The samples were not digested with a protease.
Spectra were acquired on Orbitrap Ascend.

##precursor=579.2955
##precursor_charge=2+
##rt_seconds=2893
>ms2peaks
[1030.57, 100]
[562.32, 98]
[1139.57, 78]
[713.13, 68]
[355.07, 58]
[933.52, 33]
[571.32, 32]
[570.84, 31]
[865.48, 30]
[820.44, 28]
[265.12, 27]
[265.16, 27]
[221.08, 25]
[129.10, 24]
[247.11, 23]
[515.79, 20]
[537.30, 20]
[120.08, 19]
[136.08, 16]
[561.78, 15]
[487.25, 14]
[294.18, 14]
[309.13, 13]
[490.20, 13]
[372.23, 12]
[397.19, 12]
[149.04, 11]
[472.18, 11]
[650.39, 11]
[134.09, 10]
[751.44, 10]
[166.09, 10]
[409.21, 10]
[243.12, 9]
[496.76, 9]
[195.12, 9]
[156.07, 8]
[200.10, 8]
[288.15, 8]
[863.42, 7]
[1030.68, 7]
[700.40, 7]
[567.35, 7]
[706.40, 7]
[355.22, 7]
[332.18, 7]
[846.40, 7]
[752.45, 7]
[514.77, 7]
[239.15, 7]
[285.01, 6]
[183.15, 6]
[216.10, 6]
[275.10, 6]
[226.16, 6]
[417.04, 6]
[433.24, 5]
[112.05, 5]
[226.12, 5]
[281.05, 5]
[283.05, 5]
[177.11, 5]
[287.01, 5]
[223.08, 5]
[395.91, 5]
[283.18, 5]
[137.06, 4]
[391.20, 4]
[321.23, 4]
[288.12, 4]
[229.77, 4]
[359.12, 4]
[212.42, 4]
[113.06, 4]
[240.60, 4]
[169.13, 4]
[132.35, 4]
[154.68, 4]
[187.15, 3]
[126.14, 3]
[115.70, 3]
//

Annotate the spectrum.
y1 +F (166.09) | y2 +K (294.18) | y3 +D (409.21) | y4 +K (537.30) | y5 +I (650.39) | y6 +T (751.44) | y7 +N (865.48) | y7^2 (433.24) | y8^2 +Y (514.77) | b8^2 (496.76) | y3-18 (391.20) | b2-18 (275.10) | b4-18 (490.20) | b7-18 (846.40) | a2 (265.12) | imm F (120.08) | imm Y (136.08)

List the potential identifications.
1. EYNTIKDKF	0.99

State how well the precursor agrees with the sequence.
Compared with the calculated m/z (579.2955), the error amounts to 0.0 ppm.

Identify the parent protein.
Protein mono-ADP-ribosyltransferase PARP15 (PARP15, Q460N3), residues 505 to 513.